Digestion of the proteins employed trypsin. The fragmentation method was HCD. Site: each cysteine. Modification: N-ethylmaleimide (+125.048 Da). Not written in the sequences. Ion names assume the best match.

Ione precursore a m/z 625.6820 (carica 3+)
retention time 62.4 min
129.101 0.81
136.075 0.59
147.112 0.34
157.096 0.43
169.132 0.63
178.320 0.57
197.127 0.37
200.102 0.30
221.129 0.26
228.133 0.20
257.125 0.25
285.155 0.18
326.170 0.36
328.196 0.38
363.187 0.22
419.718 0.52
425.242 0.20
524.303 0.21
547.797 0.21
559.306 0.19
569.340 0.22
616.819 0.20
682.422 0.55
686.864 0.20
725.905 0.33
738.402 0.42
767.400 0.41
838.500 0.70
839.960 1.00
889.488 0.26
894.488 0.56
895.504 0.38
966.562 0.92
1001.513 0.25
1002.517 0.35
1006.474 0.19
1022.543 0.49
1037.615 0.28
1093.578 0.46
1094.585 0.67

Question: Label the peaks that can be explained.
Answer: 147.11 [y1] | 569.34 [y5] | 682.42 [y6] | 838.50 [y8] | 966.56 [y10] | 1037.62 [y11] | 725.91 [y15^2] | 839.96 [y17^2] | 889.49 [y18^2] | 197.13 [b2] | 326.17 [b3] | 425.24 [b4] | 524.30 [b5] | 767.40 [b7] | 129.10 [y1-H2O] | 169.13 [a2] | 157.10 [int GV] | 200.10 [int AAG] | 228.13 [int AGV] | 257.13 [int NAA] | 285.16 [int GAGV]

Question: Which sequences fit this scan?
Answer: PVEVVENAAGAGVLTHALK
How sure: near certain, 99%
Other possibilities: n/a

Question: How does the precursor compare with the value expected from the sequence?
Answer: That is an error of -1.1 ppm, since the calculated m/z is 625.6827.

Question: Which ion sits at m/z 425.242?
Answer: m/z 425.242 represents b4, namely the first 4 residues (PVEV), charge 1+.